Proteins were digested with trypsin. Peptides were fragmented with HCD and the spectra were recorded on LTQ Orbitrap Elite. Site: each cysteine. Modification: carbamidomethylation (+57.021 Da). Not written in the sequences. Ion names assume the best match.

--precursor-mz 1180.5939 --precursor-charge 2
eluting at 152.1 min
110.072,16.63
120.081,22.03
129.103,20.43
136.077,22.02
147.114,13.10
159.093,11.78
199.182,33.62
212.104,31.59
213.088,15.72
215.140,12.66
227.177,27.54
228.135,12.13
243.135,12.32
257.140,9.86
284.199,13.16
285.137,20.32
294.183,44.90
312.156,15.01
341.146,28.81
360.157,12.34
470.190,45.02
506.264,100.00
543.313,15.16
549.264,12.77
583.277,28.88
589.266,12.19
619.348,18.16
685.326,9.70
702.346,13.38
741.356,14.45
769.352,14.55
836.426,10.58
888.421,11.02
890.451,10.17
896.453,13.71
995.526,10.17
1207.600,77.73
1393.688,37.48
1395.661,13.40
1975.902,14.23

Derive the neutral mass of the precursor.
It is 2359.173 Da, since (m/z − 1.00728) × 2 gives that value.

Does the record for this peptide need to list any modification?
None to report.

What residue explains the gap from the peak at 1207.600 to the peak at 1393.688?
The spacing comes out at 186.088. That corresponds to tryptophan (W), residue mass 186.079.

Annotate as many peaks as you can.
147.114 [y1 +K], 294.183 [y2 +F], 506.264 [y4 +PD], 619.348 [y5 +L], 896.453 [y7 +NY], 995.526 [y8 +V], 1207.600 [y10 +PD], 1393.688 [y11 +W], 227.177 [b2 +IL], 284.199 [b3 +G], 129.103 [y1-H2O], 836.426 [b8-H2O], 199.182 [a2], 212.104 [int PN], 213.088 [int PD], 215.140 [int EI-CO], 243.135 [int EI], 312.156 [int PDV], 341.146 [int PNE], 360.157 [int PDF], 470.190 [int PNEE], 583.277 [int PNEEI], 589.266 [int PDVNY], 702.346 [int PDVNYL], 769.352 [int PNEEIW], 120.081 [imm F], 136.077 [imm Y], 159.093 [imm W]

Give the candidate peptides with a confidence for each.
ILGTPNEEIWPDVNYLPDFK (fairly confident)

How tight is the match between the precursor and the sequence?
Compared with the calculated m/z (1180.5941), the error amounts to -0.2 ppm.